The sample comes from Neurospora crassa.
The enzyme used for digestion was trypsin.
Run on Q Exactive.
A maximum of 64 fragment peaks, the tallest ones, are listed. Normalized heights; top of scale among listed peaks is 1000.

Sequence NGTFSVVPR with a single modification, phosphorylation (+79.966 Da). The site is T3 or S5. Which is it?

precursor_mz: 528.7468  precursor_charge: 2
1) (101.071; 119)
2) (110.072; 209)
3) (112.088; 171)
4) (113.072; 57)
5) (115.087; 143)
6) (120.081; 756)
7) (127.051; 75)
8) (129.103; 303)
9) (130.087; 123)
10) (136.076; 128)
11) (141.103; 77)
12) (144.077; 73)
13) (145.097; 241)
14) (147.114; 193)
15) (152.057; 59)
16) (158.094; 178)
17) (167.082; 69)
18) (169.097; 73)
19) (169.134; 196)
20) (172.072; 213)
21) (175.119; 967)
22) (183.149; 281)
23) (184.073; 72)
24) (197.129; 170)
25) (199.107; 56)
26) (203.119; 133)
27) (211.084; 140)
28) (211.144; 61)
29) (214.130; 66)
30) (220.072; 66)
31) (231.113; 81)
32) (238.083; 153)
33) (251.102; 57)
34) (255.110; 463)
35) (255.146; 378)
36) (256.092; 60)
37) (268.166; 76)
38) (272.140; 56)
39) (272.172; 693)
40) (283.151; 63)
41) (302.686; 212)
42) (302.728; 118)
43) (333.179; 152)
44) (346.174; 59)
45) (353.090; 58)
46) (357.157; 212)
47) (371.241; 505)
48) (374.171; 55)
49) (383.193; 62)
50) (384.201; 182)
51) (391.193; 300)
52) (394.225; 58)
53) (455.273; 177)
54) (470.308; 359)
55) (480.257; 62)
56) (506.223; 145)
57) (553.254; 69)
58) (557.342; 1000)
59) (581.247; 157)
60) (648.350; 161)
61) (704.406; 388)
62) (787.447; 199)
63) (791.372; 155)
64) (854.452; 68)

T3 accounts for b3 at 353.090, y5 at 557.342 and y6 at 704.406, which S5 cannot do. The answer is T3, corresponding to NGT(ph)FSVVPR.

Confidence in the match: very strong, 99%
Marked peaks:
112.088	Imm-R-NH3
120.081	Imm-F
144.077	a2
158.094	y1-NH3
169.134	int VP-CO
172.072	b2
175.119	y1
197.129	int VP
255.110	b3-H3PO4
255.146	y2-NH3
272.172	y2
353.090	b3
371.241	y3
394.225	y7-H3PO4 2+
470.308	y4
557.342	y5
704.406	y6
787.447	y7-H3PO4